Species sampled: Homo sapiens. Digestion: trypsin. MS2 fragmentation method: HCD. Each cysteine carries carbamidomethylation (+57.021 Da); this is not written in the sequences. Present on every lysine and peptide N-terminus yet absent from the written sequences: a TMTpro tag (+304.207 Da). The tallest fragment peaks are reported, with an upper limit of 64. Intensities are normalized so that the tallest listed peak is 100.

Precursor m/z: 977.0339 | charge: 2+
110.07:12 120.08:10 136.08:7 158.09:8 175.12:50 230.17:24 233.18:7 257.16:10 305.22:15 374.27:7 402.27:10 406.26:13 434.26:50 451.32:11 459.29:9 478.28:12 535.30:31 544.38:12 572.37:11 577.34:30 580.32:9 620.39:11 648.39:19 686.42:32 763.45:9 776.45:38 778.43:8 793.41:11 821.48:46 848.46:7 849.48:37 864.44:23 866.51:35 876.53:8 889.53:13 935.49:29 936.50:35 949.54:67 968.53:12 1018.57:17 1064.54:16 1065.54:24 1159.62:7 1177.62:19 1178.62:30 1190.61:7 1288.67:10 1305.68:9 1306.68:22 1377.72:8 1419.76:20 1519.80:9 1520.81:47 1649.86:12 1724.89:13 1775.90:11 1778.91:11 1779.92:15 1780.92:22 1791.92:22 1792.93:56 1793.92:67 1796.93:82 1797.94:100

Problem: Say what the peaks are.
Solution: Imm-F 120.08; y1-17 158.09; y1 175.12; y2-17 257.16; cleaved tag 305.22; a1 406.26; b1 434.26; y4 478.28; b2 535.30; y5 577.34; a3 620.39; b3 648.39; b4 776.45; y8 848.46; b5 889.53; y9 935.49; b6 1018.57; y10 1064.54; b8-17 1159.62; y11 1177.62; y12 1305.68; y14 1519.80

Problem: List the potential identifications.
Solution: ETLQLESAAEVGFVR (prob. 99%)

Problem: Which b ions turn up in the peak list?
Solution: b1, b2, b3, b4, b5 and b6.

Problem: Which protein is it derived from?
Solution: DNA mismatch repair protein Msh2 (MSH2, P43246), residues 7 to 21.

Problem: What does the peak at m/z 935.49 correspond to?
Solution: Identity of m/z 935.49: y9 - the last 9 residues (SAAEVGFVR), charge 1+.

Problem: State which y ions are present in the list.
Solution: y1, y4, y5, y8, y9, y10, y11, y12 and y14.